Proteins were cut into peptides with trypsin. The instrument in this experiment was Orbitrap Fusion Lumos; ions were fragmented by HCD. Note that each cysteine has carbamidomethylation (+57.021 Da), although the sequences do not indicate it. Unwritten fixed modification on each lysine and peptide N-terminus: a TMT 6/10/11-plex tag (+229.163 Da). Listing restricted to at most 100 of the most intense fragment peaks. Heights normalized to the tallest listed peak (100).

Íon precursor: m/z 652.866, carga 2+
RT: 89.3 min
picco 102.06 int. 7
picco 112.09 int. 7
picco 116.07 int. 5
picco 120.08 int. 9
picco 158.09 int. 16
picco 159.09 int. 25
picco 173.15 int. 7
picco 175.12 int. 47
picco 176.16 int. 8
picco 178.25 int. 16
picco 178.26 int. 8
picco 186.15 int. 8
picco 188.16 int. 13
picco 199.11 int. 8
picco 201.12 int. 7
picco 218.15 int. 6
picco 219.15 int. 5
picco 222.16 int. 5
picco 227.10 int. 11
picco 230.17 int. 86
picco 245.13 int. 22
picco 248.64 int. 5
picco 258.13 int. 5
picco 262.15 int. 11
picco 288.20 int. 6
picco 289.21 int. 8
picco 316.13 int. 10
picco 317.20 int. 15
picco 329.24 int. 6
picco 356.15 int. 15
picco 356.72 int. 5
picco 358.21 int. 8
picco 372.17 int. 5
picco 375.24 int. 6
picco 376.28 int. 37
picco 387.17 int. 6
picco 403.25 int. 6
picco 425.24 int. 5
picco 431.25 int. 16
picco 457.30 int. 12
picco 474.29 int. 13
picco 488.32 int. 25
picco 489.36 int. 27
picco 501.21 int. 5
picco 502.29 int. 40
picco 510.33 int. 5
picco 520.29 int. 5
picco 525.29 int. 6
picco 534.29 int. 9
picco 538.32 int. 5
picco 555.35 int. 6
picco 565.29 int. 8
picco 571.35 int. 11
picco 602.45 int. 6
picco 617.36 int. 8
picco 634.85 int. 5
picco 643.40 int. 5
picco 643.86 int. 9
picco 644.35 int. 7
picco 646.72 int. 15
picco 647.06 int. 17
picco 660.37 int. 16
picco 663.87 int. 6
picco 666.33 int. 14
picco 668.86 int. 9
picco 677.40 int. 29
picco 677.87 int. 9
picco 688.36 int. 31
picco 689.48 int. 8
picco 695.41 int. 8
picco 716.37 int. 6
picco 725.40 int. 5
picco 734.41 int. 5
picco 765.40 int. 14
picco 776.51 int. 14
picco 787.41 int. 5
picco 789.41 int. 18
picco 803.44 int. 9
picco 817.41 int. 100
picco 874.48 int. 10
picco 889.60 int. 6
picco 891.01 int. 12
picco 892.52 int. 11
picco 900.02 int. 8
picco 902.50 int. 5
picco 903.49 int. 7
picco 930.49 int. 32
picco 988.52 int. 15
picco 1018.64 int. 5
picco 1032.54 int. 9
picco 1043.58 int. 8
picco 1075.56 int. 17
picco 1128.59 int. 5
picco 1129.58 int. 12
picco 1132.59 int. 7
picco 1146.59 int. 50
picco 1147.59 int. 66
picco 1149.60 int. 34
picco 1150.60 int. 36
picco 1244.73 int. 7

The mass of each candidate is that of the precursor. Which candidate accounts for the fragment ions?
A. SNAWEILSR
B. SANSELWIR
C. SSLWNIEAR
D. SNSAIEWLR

Chosen: A (SNAWEILSR).

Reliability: 99%
Fragment matches: imm E at 102.06, imm R-NH3 at 112.09, y(1)-NH3 at 158.09, imm W at 159.09, y(1) at 175.12, cleaved tag at 230.17, y(2)-NH3 at 245.13, y(2) at 262.15, a(1) at 289.21, b(1) at 317.20, y(3)-NH3 at 358.21, internal NAW at 372.17, y(3) at 375.24, internal AWE at 387.17, a(2) at 403.25, b(2) at 431.25, a(3) at 474.29, y(4) at 488.32, internal NAWE at 501.21, b(3) at 502.29, y(5) at 617.36, prec-H2O++ at 643.86, prec-NH3++ at 644.35, a(4) at 660.37, b(4) at 688.36, a(5) at 789.41, y(6) at 803.44, b(5) at 817.41, y(7) at 874.48, a(6) at 902.50, b(6) at 930.49, y(8) at 988.52, b(7) at 1043.58
Likely interfering peptide: YGDTVVSAFATGSAQPR, 3+, precursor 652.68. Ions: b(3) at 565.29, b(4) at 666.33, y(7) at 716.37, b(5) at 765.40, y(8) at 787.41